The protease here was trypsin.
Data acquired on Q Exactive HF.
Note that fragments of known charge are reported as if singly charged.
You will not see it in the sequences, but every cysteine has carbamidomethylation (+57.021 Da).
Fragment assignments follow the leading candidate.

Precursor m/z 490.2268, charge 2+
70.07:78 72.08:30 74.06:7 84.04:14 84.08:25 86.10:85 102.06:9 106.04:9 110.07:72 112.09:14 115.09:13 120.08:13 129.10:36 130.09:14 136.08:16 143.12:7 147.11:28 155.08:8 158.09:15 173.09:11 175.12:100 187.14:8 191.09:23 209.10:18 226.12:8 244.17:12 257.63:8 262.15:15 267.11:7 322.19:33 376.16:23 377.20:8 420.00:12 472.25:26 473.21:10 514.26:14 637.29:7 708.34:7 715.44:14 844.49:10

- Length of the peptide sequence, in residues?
  Length: 9 residues.

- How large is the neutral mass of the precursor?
  In daltons, 978.439, from (m/z − 1.00728) × 2.

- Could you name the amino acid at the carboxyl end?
  Arginine, symbol R.

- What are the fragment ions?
  m/z 84.04: immonium E-H2O
m/z 102.06: a1+
m/z 112.09: immonium R-NH3
m/z 120.08: immonium F
m/z 158.09: y1-NH3+
m/z 173.09: a2+
m/z 175.12: y1+
m/z 322.19: y2+
m/z 637.29: y5+
m/z 708.34: y6+

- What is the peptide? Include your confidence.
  {"EAAAEADFR": 0.98}